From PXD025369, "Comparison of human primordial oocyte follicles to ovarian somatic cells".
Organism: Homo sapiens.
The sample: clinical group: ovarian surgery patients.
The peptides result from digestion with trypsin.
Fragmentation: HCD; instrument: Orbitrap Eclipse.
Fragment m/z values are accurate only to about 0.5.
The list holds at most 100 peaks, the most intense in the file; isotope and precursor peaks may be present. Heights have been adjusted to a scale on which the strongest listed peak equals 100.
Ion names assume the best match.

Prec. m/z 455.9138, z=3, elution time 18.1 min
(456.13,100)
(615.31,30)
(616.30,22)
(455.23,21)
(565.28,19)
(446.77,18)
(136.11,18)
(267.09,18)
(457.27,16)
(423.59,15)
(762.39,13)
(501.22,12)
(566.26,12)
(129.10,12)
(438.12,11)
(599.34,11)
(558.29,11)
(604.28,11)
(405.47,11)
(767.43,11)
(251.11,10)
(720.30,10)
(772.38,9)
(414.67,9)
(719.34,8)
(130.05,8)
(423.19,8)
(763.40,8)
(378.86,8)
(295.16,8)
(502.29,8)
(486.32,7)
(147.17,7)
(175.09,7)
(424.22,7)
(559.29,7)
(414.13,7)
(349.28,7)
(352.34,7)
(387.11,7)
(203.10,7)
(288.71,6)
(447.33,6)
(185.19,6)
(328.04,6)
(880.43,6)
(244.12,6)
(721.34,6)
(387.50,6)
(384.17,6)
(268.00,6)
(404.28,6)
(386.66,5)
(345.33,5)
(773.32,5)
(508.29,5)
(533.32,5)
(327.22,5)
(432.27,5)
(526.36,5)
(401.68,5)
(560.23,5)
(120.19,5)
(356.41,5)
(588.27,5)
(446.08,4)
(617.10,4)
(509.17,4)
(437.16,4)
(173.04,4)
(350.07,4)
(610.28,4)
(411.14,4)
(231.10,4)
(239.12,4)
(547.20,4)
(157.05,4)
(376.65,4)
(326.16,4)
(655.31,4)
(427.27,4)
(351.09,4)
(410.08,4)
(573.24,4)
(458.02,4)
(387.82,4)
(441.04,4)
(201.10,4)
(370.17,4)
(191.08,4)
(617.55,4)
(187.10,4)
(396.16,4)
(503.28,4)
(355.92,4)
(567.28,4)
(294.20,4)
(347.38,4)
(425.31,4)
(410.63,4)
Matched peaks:
147.17	y1
349.28	y3
486.32	y4
599.34	y5
762.39	y6
604.28	b5
767.43	b6
384.17	b6^2
880.43	b7
610.28	b10^2
129.10	y1-H2O
231.10	y2-NH3
136.11	imm Y
763.40	y6+i
Candidate: TRQAFYLHTTK
P(correct): 0.98
Also possible: none
Calculated mass: 1364.7201 Da
Precursor mass error: -0.4 ppm
Backbone bonds with an ion: 5 of 10
Precursor neutral mass: 1364.720 Da
Residues the ladder does not order: T1-F5